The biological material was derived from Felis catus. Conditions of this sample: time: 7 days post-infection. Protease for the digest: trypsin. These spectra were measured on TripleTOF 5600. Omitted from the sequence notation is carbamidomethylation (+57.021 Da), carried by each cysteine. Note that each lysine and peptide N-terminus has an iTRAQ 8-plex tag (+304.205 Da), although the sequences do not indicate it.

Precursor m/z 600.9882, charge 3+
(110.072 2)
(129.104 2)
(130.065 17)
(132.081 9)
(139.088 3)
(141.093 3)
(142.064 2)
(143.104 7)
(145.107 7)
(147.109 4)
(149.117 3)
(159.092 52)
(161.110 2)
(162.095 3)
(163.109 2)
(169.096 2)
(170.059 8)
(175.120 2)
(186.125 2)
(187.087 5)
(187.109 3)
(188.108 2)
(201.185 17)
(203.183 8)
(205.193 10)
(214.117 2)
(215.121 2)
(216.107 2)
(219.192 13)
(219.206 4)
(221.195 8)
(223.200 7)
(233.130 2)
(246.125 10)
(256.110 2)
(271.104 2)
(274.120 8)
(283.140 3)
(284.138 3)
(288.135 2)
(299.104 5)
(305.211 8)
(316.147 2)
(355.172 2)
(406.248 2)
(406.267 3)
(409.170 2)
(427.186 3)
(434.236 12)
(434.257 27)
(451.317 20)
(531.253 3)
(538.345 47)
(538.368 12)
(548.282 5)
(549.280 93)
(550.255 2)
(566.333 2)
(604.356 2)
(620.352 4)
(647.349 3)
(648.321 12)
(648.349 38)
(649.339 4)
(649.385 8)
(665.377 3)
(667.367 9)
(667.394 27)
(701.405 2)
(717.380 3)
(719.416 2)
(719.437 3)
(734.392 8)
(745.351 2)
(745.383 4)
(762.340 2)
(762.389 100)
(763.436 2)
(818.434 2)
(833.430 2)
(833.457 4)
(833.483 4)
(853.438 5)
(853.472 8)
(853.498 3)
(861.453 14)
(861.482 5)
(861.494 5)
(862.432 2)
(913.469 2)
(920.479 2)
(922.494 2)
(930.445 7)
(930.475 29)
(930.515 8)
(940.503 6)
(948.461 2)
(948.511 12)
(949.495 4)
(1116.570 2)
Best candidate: EDVNVSWESK
Conf.: high
Elemental formula: C65[13C]14H125N19[15N]2O26
Precursor error: -4.8 ppm
Intensity explained: 61%
Fragment matches: 159.092 = imm. W, 169.096 = internal VS-H2O, 186.125 = internal VN-CO, 187.109 = internal VS, 214.117 = internal VN, 246.125 = internal SW-CO, 256.110 = internal SW-H2O, 274.120 = internal SW, 305.211 = tag ion, 406.267 = a1, 434.257 = b1, 451.317 = y1, 538.345 = y2, 549.280 = b2, 620.352 = a3, 648.349 = b3, 649.385 = y3-H2O, 667.394 = y3, 762.389 = b4, 853.472 = y4, 861.453 = b5, 922.494 = y5-H2O, 930.475 = b6-H2O, 940.503 = y5, 948.511 = b6, 1116.570 = b7-H2O